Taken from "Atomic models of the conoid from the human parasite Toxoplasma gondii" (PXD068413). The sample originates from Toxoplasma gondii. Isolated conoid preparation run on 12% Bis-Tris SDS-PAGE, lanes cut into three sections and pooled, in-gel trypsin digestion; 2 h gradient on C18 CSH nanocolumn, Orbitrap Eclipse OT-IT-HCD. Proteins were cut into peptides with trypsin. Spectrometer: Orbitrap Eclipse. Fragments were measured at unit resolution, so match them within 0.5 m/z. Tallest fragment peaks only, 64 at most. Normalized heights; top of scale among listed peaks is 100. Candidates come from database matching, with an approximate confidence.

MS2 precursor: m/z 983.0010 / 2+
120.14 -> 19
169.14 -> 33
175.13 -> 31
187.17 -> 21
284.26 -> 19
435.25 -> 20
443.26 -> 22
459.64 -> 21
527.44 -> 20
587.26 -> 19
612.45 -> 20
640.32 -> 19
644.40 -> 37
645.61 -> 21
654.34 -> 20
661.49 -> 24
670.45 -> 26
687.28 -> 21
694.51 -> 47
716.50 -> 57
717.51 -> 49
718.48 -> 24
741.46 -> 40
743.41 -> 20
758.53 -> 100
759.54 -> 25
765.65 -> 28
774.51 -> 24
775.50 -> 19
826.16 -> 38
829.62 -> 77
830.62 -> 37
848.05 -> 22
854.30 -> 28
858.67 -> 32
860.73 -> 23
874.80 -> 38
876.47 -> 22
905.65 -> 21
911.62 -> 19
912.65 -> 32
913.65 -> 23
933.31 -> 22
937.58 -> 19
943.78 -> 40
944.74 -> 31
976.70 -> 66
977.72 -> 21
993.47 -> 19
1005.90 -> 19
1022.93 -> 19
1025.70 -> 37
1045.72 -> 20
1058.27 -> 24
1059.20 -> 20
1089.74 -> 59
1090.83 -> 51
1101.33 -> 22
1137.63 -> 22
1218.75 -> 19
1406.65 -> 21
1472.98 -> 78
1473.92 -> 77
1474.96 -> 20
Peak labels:
ion	m/z
y6	758.53
y7	829.62
y8	976.70
y9	1089.74
y9 isotope	1090.83
y7 isotope	830.62
y1	175.13
y6 isotope	759.54
y5	661.49
b8	876.47
a2	187.17
y8 isotope	977.72
y3	435.25
y10	1218.75
imm F	120.14
Hits:
* TLGSC(+57.02)NNELFAPLLM(+15.99)LR - 99%
Modifications: carbamidomethylation on C5 and oxidation on M15
Calculated mass: 1963.9860 Da
Error: +0.8 ppm
Intensity explained: 30%
Species: Toxoplasma gondii
Observed mass: 1963.987 Da